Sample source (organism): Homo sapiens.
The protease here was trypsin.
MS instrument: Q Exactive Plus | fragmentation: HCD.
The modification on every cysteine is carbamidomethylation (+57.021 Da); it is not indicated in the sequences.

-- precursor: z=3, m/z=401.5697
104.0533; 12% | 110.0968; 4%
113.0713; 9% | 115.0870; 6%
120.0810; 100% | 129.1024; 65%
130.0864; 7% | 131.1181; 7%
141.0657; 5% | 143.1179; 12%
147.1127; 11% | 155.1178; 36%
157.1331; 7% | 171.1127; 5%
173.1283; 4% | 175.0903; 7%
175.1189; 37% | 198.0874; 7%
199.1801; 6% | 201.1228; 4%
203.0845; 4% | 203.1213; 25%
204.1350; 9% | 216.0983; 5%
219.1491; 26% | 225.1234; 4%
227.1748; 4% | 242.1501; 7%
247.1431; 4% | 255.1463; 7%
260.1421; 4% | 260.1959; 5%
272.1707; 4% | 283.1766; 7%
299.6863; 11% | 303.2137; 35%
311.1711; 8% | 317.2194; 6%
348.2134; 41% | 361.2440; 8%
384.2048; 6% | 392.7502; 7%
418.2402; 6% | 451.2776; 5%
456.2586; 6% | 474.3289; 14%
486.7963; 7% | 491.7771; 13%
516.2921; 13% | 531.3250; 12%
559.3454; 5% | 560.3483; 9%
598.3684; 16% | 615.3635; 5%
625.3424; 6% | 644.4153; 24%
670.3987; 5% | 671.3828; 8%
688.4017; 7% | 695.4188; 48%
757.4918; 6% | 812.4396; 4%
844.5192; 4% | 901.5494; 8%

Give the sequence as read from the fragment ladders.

The precursor at m/z 401.5697, charge 3+, has a neutral mass of 1201.687 Da.

y ions in order from the C-terminus, measured from water plus a proton (19.018):
y1 175.1189: +156.1011 = R
y2 303.2137: +128.0948 = K
y3 418.2402: +115.0265 = D
y4 531.3250: +113.0848 = L/I
y5 644.4153: +113.0903 = L/I
y6 757.4918: +113.0765 = L/I
y7 844.5192: +87.0274 = S
y8 901.5494: +57.0302 = G
How far from the last y ion to MH+? 301.15 = a gap, not read here

The steps fix <gap 301.15>GSLLLDKR, where a mass stands for residues that they leave open. L stands for leucine or isoleucine, which have the same mass.

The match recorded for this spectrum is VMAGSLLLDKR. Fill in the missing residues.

301.15 Da is VMA, whose residues add up to 301.146.
Whole peptide: calculated 1201.685 Da, measured 1201.687.

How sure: high, 99%
Peak annotations: [(175.1189, "y1"), (303.2137, "y2"), (203.1213, "a2"), (644.4153, "y5"), (531.3250, "y4"), (104.0533, "Imm-M"), (901.5494, "y8"), (486.7963, "y9(2+)"), (198.0874, "int. AGS-H2O"), (418.2402, "y3"), (757.4918, "y6"), (216.0983, "int. AGS"), (451.2776, "y8(2+)"), (844.5192, "y7")]